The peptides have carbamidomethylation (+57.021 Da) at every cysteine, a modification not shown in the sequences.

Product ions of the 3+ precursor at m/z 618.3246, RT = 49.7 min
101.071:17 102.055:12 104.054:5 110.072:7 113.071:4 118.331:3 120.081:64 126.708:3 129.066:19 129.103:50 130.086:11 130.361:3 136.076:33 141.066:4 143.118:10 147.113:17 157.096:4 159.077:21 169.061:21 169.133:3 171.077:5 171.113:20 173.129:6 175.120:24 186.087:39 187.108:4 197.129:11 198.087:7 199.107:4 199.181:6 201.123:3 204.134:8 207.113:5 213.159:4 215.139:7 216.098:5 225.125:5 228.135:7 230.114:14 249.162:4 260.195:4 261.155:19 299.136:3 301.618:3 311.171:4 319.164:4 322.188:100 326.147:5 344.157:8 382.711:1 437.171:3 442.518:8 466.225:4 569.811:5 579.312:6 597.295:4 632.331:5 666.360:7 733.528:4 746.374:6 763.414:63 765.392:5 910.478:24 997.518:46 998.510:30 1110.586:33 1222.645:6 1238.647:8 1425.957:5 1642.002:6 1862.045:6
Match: TGLGANTQISFPTKDFR - confident
Backbone bonds with an ion: 8 of 16 | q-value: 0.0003 | Order not shown by the fragments: T1-G2, L3-T7, Q8-I9, T13-D15
What each peak is: 101.071 is imm(Q); 120.081 is imm(F); 129.066 is internal-GA; 141.066 is b2-H2O; 143.118 is internal-GL-CO; 159.077 is b2; 171.113 is internal-GL; 173.129 is internal-IS-CO; 175.120 is y1; 186.087 is internal-AN; 198.087 is internal-NT-H2O; 199.107 is internal-PT; 201.123 is internal-IS; 216.098 is internal-NT; 228.135 is internal-GLG; 230.114 is internal-TQ; 311.171 is b4-H2O; 322.188 is y2; 326.147 is internal-NTQ-H2O; 344.157 is internal-NTQ; 597.295 is b7-H2O; 666.360 is y5; 763.414 is y6; 910.478 is y7; 997.518 is y8; 1238.647 is y10

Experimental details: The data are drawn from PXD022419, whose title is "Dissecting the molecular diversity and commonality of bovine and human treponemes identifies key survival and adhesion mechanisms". Recorded for this sample: material: cell pellet. The proteins underwent trypsin digestion. Run on Q Exactive.